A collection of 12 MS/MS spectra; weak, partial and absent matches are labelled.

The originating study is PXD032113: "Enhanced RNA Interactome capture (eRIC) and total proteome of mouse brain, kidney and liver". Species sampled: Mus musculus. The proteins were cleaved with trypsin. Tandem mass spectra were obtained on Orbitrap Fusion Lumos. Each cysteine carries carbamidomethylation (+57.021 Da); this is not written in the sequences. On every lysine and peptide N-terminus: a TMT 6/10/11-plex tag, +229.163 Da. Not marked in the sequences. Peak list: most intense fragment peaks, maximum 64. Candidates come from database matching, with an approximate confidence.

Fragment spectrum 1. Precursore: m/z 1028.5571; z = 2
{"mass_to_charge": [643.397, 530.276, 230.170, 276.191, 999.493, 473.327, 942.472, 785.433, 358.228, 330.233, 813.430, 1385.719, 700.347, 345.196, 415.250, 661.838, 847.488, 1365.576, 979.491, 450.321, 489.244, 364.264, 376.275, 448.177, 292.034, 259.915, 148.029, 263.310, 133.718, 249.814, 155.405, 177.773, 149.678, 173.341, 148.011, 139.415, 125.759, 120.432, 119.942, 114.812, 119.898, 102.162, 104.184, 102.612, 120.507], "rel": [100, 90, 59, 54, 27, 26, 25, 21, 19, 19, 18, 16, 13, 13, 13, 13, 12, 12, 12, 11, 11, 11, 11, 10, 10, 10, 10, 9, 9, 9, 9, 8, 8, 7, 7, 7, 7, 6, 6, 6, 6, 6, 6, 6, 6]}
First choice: QGDP(ox)GIEGPIGFP(ox)GPK (confidence 75%)
Observed mass: 2055.100 Da
Labelled peaks:
230.170,whole tag
330.233,a1
358.228,b1
376.275,y1
415.250,b2
473.327,y2
530.276,b3
643.397,y4
700.347,b5
785.433,a6
813.430,b6
847.488,y6
942.472,b7
999.493,b8

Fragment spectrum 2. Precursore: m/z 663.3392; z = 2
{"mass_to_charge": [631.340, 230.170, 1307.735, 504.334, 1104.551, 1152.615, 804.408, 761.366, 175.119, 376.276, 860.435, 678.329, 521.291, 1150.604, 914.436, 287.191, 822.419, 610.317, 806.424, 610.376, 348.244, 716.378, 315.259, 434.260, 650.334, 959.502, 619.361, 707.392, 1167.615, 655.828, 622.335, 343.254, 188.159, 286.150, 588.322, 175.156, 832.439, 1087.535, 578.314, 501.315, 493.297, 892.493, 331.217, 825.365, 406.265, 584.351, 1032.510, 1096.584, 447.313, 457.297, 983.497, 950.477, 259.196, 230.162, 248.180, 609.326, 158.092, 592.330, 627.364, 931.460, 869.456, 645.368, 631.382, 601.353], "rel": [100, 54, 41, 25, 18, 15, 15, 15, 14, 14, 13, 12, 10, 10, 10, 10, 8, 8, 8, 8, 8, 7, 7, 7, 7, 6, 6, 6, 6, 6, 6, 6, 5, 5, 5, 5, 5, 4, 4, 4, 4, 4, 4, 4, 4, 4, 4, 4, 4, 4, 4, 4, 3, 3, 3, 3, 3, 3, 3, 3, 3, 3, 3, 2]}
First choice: TW(diox)EM(ox)VVQR (confidence 40%)
Observed mass: 1324.664 Da
Labelled peaks:
158.092,y1-NH3
175.119,y1
230.170,whole tag
286.150,y2-NH3
331.217,b1
501.315,y4
521.291,a2
584.351,y5-CH4SO
631.340,precursor-CH4SO(2+)
650.334,a3
678.329,b3
761.366,b4-CH4SO
825.365,b4
860.435,b5-CH4SO
931.460,y7-CH4SO
959.502,b6-CH4SO

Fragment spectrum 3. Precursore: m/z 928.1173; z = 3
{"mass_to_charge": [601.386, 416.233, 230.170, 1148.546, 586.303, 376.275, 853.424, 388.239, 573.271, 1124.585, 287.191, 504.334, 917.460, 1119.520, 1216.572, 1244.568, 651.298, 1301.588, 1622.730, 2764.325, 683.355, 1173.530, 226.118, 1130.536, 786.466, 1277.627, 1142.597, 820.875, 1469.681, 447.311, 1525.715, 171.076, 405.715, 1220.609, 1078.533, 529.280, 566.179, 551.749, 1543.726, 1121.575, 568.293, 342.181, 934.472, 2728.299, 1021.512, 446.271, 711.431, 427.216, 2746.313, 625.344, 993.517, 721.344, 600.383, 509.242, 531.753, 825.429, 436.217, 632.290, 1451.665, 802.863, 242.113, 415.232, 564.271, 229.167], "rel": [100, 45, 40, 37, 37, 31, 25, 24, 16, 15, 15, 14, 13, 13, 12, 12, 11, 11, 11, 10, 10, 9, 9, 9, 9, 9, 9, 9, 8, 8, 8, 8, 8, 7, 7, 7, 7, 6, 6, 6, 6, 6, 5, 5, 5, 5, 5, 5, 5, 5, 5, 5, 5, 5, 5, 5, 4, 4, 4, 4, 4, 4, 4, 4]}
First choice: GPP(ox)GEQGPP(ox)GPP(ox)GPP(ox)GVPGIDGIDGDR (confidence 10%); alternatively GPP(ox)GEQGPP(ox)GPP(ox)GPPGVP(ox)GIDGIDGDR (confidence 10%); alternatively GPP(ox)GEQGPP(ox)GPPGPP(ox)GVP(ox)GIDGIDGDR (confidence 10%)
The fragments leave the site open.
Observed mass: 2781.330 Da
Labelled peaks, taking the likeliest candidate:
230.170,whole tag
287.191,b1
632.290,y6
683.355,b5
1078.533,b9

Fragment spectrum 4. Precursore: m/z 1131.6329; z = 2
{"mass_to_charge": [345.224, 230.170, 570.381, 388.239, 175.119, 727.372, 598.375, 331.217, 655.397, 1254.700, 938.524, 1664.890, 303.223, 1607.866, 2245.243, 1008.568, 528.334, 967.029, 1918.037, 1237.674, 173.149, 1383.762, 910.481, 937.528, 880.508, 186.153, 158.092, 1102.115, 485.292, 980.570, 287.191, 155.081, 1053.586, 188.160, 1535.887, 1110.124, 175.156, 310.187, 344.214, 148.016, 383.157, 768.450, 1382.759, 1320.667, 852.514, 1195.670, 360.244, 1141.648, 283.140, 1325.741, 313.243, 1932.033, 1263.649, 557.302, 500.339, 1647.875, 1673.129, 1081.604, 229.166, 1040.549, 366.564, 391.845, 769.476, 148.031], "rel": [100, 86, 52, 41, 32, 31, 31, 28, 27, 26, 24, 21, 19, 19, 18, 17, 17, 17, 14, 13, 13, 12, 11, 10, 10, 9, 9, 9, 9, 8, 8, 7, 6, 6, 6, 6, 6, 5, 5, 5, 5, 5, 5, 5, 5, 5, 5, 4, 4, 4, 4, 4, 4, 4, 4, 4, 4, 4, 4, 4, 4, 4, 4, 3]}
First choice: TGPIGPQGAP(ox)GKP(ox)GPDGLR (confidence 75%)
Observed mass: 2261.251 Da
Labelled peaks:
155.081,int(GP)
158.092,y1-NH3
175.119,y1
230.170,whole tag
283.140,int(GPQ)
303.223,a1
331.217,b1
345.224,y3
360.244,a2
383.157,int(P(ox)GPD)
388.239,b2
485.292,b3
528.334,int(P(ox)GK)
557.302,y5
570.381,a4
598.375,b4
655.397,b5
727.372,y7
768.450,b12(2+)
852.514,a7
880.508,b7
937.528,b8
980.570,a9
1008.568,b9
1141.648,y9
1237.674,y10-NH3
1254.700,y10
1325.741,y11
1382.759,y12
1535.887,b12
1607.866,y14
1647.875,y15-NH3
1664.890,y15
1918.037,b16
1932.033,y18

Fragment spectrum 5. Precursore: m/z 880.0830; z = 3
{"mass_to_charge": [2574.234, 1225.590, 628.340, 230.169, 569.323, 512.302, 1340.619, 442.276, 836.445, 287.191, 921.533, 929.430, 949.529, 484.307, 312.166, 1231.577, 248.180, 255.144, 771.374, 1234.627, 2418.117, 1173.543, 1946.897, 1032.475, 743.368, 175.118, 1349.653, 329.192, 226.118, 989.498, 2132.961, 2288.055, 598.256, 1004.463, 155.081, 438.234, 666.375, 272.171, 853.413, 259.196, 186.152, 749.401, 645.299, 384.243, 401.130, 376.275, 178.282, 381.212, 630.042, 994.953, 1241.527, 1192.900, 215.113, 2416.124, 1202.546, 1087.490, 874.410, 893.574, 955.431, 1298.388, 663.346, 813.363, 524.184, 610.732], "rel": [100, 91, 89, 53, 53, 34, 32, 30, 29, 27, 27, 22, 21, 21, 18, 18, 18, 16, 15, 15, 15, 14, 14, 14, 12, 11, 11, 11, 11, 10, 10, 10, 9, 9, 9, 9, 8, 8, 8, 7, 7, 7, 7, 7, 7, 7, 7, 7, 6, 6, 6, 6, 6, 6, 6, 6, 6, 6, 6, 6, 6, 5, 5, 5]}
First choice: GPQGPP(ox)GLP(ox)GDDGM(ox)RGEDGEIGPR (confidence 75%)
Observed mass: 2637.227 Da
Labelled peaks:
155.081,int(GP)
175.118,y1
226.118,int(PQ)
230.169,whole tag
255.144,y2-NH3
259.196,a1
272.171,y2
287.191,b1
312.166,y3-NH3
329.192,y3
381.212,int(PP(ox)GL)
384.243,b2
401.130,int(P(ox)GDD)
442.276,y4
484.307,a3
512.302,b3
569.323,b4
628.340,y6
645.299,y12(2+)
666.375,b5
743.368,y7
836.445,b7
874.410,precursor-NH3(3+)
921.533,a8
929.430,y9
949.529,b8
1225.590,y12-CH4SO
1234.627,b11
1340.619,y13-CH4SO
1349.653,b12
1946.897,b18-CH4SO
2132.961,b20-CH4SO
2288.055,y23-CH4SO

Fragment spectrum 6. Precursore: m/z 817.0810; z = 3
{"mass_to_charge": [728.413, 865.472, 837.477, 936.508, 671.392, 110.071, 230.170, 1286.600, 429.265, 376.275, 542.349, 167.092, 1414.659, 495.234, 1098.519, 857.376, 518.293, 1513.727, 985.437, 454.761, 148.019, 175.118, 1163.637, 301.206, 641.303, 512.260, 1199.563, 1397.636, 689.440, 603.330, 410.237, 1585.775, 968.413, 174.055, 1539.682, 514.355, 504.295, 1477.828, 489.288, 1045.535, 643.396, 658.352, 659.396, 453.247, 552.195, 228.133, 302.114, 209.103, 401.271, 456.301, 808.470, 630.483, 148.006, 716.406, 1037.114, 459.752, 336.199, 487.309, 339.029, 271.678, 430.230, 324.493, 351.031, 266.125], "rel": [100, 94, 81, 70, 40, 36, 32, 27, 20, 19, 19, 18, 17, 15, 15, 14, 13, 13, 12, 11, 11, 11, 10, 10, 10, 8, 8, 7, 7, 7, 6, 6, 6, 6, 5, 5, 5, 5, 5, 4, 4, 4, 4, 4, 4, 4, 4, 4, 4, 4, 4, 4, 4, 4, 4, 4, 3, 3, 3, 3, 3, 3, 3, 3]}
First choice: AQLEGHAVQSTLQSEEW(kyn)FR (confidence 90%)
Modified residues: oxidation to kynurenine on W17
Calculated mass: 2448.2236 Da
Backbone bonds with an ion: 16 of 18
Observed mass: 2448.221 Da
Stretches of unproven order: S14-E15, W17-F18
Labelled peaks:
110.071,immonium H
175.118,y1
209.103,int(HA)
228.133,int(VQ)
230.170,whole tag
266.125,int(GHA)
301.206,b1
401.271,a2
429.265,b2
430.230,int(QSTL)
459.752,b7-H2O(2+)
495.234,y3-NH3
512.260,y3
514.355,a3
518.293,b8(2+)
542.349,b3
641.303,y4
643.396,a4
671.392,b4
728.413,b5
837.477,a6
857.376,y6
865.472,b6
936.508,b7
968.413,y7-NH3
985.437,y7
1098.519,y8
1163.637,b9
1199.563,y9
1286.600,y10
1397.636,y11-NH3
1414.659,y11
1513.727,y12

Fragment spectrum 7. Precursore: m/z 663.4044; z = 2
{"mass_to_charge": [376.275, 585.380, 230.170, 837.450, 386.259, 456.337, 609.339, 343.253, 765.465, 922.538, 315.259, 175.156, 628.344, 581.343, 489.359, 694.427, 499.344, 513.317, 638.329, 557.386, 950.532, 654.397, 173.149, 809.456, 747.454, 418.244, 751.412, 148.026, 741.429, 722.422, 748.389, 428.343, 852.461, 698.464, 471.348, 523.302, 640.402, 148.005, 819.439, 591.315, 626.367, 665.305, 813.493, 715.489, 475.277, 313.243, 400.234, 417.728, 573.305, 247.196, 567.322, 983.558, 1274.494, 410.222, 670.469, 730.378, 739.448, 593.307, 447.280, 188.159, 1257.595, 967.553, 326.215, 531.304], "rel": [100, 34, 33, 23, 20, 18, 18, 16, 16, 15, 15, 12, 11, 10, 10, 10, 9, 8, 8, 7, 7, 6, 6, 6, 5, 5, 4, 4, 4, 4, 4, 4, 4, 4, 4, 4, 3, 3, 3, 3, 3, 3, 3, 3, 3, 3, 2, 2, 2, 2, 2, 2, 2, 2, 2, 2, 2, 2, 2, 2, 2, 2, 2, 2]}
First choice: LLEIDLK with an aluminium ion in place of three protons (+23.958 Da) (unlocalised) (confidence 90%)
Observed mass: 1324.794 Da
Labelled peaks:
230.170,whole tag
315.259,a1
343.253,b1
376.275,y1
428.343,a2
456.337,b2
471.348,y2-H2O
489.359,y2
557.386,a3
585.380,b3
628.344,y3
654.397,precursor-H2O(2+)
670.469,a4
698.464,b4
741.429,y4
809.456,a5
819.439,b5-H2O
837.450,b5
852.461,y5-H2O
922.538,a6
950.532,b6
983.558,y6

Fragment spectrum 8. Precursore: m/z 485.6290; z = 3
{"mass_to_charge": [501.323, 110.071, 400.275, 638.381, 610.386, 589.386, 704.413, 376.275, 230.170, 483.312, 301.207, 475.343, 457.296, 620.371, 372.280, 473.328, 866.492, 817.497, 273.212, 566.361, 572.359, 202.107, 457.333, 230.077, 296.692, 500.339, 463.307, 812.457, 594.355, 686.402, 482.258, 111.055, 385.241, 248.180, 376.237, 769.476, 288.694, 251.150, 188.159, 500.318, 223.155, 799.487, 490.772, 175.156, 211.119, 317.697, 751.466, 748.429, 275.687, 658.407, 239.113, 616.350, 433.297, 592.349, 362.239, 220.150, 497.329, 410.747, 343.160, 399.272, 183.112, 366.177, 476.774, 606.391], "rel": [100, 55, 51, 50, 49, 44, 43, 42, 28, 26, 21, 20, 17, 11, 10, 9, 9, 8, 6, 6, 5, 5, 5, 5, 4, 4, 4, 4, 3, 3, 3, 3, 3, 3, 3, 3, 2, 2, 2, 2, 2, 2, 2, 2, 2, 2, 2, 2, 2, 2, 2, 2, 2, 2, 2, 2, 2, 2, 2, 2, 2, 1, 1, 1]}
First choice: AVTHLN(deam)NVK (confidence 99%)
Modified residues: deamidation on N6
Calculated mass: 1453.8659 Da
Backbone bonds with an ion: 8 of 8
Observed mass: 1453.865 Da
Stretches of unproven order: none
Labelled peaks:
110.071,immonium H
211.119,int(TH-CO)
223.155,int(HL-CO)
230.077,int(N(deam)N)
230.170,whole tag
239.113,int(TH)
251.150,int(HL)
273.212,a1
301.207,b1
343.160,int(LN(deam)N)
366.177,int(HLN(deam))
372.280,a2
376.237,b5(2+)
376.275,y1
400.275,b2
457.333,y2-H2O
473.328,a3
475.343,y2
482.258,b7-NH3(2+)
483.312,b3-H2O
490.772,b7(2+)
501.323,b3
572.359,y3-NH3
589.386,y3
610.386,a4
620.371,b4-H2O
638.381,b4
686.402,y4-H2O
704.413,y4
751.466,b5
817.497,y5
866.492,b6

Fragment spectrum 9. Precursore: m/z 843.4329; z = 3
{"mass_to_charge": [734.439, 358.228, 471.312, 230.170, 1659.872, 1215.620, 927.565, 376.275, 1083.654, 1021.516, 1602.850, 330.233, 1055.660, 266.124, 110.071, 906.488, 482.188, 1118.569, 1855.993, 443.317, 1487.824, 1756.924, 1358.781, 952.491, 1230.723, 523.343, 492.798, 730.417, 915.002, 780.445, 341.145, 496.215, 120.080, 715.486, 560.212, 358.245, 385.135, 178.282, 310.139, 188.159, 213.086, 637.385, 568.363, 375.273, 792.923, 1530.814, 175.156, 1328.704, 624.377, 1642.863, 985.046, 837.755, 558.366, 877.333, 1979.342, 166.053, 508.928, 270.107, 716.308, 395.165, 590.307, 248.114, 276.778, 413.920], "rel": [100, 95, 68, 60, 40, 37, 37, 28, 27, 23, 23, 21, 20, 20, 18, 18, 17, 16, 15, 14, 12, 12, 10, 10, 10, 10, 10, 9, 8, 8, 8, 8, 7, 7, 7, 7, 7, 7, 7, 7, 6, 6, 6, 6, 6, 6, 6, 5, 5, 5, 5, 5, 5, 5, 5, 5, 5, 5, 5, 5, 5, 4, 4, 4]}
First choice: QKPDGVFQEDGPVIHQEM(ox) (confidence 95%)
Modified residues: oxidation on M18
Calculated mass: 2527.2783 Da
Backbone bonds with an ion: 14 of 17
Observed mass: 2527.277 Da
Stretches of unproven order: P3-D4, H15-E17
Labelled peaks:
110.071,immonium H
120.080,immonium F
166.053,y1
230.170,whole tag
270.107,int(PDG)
330.233,a1
358.228,b1
358.245,b2(2+)
395.165,int(HQE)
492.798,b5(2+)
496.215,y4-CH4SO
560.212,y4
715.486,b2
792.923,b10-H2O(2+)
837.755,precursor-NH3(3+)
927.565,b4
985.046,b14(2+)
1055.660,a6
1083.654,b6
1230.723,b7
1358.781,b8
1487.824,b9
1602.850,b10
1659.872,b11
1756.924,b12
1855.993,b13

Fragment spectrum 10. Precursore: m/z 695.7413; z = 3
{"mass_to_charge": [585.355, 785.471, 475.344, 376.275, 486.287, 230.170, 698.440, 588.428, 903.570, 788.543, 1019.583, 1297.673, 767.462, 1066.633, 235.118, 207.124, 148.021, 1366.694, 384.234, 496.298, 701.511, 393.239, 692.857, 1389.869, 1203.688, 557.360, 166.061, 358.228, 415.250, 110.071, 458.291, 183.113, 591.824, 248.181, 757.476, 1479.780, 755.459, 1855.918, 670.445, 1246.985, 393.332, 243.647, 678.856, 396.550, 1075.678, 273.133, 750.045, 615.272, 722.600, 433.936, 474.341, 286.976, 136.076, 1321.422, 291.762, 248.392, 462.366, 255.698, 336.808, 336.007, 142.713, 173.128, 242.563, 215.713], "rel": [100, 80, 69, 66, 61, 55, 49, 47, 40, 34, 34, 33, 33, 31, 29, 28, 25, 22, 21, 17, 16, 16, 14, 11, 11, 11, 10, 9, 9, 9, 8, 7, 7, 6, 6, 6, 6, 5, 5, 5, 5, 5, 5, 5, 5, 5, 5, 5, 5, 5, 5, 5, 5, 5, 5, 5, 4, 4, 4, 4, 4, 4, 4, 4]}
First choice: QGAVISPHYDSLLVK (confidence 99%)
Modified residues: only the fixed ones
Calculated mass: 2084.2036 Da
Backbone bonds with an ion: 14 of 14
Observed mass: 2084.202 Da
Stretches of unproven order: none
Labelled peaks:
110.071,immonium H
136.076,immonium Y
207.124,int(PH-CO)
230.170,whole tag
235.118,int(PH)
358.228,b1
376.275,y1
415.250,b2
458.291,a3
475.344,y2
486.287,b3
557.360,a4
585.355,b4
588.428,y3
591.824,b9(2+)
670.445,a5
692.857,b11(2+)
698.440,b5
701.511,y4
757.476,a6
767.462,b6-H2O
785.471,b6
788.543,y5
903.570,y6
1019.583,b8
1066.633,y7
1203.688,y8
1297.673,b10
1366.694,b11-H2O
1479.780,b12-H2O

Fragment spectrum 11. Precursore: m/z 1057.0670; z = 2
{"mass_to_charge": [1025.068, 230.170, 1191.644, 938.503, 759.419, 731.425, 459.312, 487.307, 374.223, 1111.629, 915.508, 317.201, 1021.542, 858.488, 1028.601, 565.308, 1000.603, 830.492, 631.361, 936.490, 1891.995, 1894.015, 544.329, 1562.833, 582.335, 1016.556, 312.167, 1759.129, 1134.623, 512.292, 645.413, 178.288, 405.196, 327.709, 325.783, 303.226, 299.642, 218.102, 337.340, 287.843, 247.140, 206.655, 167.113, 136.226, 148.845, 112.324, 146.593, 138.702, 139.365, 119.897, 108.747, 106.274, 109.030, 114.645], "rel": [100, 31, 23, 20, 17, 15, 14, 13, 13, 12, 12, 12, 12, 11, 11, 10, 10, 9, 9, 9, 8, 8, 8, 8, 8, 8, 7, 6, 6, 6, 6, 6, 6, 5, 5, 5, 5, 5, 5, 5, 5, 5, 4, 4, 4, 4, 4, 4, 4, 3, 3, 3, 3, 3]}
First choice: SGLGSQVGLM(ox)P(ox)GSVGPVGPR (confidence 70%)
Observed mass: 2112.119 Da
Labelled peaks:
230.170,whole tag
312.167,y3-NH3
317.201,b1
374.223,b2
459.312,a3
487.307,b3
544.329,b4
565.308,y6-NH3
582.335,y6
631.361,b5
731.425,a6
759.419,b6
830.492,a7
858.488,b7
915.508,b8
938.503,y10
1000.603,a9
1021.542,y11-CH4SO
1025.068,precursor-CH4SO(2+)
1028.601,b9
1111.629,b10-CH4SO
1134.623,y12-CH4SO
1191.644,y13-CH4SO
1562.833,y17-CH4SO

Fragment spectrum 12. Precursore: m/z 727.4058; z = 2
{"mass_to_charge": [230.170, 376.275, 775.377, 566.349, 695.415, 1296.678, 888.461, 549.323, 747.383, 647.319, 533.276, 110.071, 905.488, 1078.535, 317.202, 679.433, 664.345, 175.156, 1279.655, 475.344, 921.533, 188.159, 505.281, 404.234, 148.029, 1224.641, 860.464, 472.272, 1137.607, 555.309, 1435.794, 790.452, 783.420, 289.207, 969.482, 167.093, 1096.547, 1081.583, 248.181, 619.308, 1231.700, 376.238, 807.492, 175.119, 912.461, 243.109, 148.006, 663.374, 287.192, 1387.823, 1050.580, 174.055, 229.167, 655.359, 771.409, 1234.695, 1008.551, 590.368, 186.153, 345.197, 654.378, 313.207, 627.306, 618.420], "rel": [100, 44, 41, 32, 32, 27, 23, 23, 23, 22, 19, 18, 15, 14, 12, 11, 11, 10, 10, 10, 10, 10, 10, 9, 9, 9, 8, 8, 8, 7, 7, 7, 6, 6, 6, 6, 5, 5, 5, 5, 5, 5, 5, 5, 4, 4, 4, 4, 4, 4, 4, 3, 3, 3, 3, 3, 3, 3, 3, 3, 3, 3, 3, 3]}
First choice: SSENQIW(kyn)K (confidence 90%)
Modified residues: oxidation to kynurenine on W7
Calculated mass: 1452.7978 Da
Backbone bonds with an ion: 7 of 7
Observed mass: 1452.797 Da
Stretches of unproven order: none
Labelled peaks:
230.170,whole tag
243.109,int(NQ)
289.207,a1
317.202,b1
376.238,a2
376.275,y1
404.234,b2
505.281,a3
533.276,b3
549.323,y2-NH3
566.349,y2
647.319,b4
679.433,y3
747.383,a5
775.377,b5
807.492,y4
860.464,a6
888.461,b6
921.533,y5
1050.580,y6
1078.535,b7
1137.607,y7